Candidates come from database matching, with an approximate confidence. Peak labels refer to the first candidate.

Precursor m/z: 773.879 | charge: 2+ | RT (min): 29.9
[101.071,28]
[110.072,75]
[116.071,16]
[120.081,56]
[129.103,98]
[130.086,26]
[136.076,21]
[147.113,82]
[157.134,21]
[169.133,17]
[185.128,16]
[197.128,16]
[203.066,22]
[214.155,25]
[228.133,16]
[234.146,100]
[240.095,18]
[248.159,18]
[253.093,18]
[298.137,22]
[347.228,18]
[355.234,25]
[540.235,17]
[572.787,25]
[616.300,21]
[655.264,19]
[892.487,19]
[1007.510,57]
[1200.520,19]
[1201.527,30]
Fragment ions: 147.113 = y1 +K; 234.146 = y2 +S; 347.228 = y3 +L; 892.487 = y8; 1007.510 = y9 +D; 572.787 = y10^2+ +H; 616.300 = y11^2+ +S; 203.066 = b2 +DS; 540.235 = b5 +LSH; 655.264 = b6 +D; 1200.520 = b11; 129.103 = y1-H2O; 130.086 = y1-NH3; 298.137 = b3-H2O; 228.133 = int. LN; 253.093 = int. HD; 110.072 = H immonium; 120.081 = F immonium
Peptide call: DSLSHDFNGLNLSK (very high)
Intensity explained: 74%
Cleavages seen: 8 of 13
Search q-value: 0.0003
Taxon: Homo sapiens
Precursor neutral mass: 1545.743 Da

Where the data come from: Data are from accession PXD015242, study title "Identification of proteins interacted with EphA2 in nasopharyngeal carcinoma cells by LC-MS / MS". Sample species: Homo sapiens. The sample: strain: 5-8F nasopharyngeal carcinoma cell line; material: cell lysate; health: nasopharyngeal carcinoma; extract: anti-EphA2 co-immunoprecipitate, SDS-PAGE in-gel tryptic digest. The sample was digested using trypsin. Acquired on Q Exactive with HCD.